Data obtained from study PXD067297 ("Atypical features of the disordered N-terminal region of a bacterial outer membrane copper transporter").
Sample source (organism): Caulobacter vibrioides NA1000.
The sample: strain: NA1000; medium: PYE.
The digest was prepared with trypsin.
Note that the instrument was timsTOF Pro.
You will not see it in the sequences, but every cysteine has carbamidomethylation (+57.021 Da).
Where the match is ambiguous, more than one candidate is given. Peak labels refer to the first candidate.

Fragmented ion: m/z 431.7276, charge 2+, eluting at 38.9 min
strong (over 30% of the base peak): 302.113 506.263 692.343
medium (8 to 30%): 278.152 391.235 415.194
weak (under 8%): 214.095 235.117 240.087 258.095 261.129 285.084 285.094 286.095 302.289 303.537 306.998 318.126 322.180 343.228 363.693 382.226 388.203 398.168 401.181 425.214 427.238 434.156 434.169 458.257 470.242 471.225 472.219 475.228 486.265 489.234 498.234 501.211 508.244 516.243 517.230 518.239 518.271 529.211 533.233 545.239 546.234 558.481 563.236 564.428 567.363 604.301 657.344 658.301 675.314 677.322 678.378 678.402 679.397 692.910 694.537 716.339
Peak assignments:
- y2, 278.152
- y3, 391.235
- y4, 506.263
- y5, 692.343
- b4, 472.219
- b6, 716.339
- y2-NH3, 261.129
- y4-NH3, 489.234
- y5-NH3, 675.314
- internal WD, 302.113
- internal VWD, 401.181
- internal WDI, 415.194
- internal WDIM, 546.234
Peptide: AVWDIMK (0.99)
Modifications: none
Formula: C40H63N9O10S
Calculated monoisotopic mass: 861.4419 Da
Share of listed intensity explained: 66%
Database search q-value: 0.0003
From protein: Short-chain alcohol dehydrogenase (CCNA_02178, A0A0H3C9R0)
Residues: 135-141
Species: Caulobacter vibrioides
Observed mass: 861.441 Da
Order not fixed by the main ion series: A1-V2